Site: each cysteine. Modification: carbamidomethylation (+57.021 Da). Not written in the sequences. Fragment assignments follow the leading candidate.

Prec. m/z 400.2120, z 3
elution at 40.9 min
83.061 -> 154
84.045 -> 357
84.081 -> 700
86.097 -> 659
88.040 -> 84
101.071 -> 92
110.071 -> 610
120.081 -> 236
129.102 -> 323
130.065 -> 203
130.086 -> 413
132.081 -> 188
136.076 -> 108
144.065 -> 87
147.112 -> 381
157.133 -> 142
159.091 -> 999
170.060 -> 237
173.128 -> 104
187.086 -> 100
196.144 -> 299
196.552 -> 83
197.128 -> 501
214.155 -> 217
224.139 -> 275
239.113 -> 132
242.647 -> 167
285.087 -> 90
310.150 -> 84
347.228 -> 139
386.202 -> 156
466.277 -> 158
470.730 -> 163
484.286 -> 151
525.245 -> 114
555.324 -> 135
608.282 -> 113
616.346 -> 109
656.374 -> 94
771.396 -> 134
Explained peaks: 147.112 y1; 347.228 y3; 484.286 y4; 242.647 y4++; 555.324 y5; 656.374 y6; 771.396 y7; 386.202 y7++; 129.102 y1-H2O; 130.086 y1-NH3; 466.277 y4-H2O; 470.730 y8-NH3++; 224.139 b2-H2O; 525.245 b4-H2O; 101.071 a1; 214.155 a2; 239.113 int HT; 310.150 int TAH; 84.045 immonium Q-NH3; 84.081 immonium K-NH3; 86.097 immonium L/I; 88.040 immonium D; 110.071 immonium H; 159.091 immonium W
Putative peptide: QLWDTAHTVK, secure, 99%
PTMs: none
Calculated monoisotopic mass: 1197.6142 Da
Intensity explained: 71%
Bond coverage: 6 of 9
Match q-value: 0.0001
Protein: Glycogen [starch] synthase (GYS2, A0A671V625)
Taxon: Sparus aurata
Precursor neutral mass: 1197.614 Da
Order not fixed by the main ion series: Q1-W3, T8-V9

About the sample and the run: The origin of the sample is Sparus aurata. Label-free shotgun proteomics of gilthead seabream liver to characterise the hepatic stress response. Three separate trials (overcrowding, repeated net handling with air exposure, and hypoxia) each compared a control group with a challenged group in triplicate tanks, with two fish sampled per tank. Experimental condition: material: liver; trial: net handling; time: 45 days. The digestion used trypsin. Spectrometer: Q Exactive.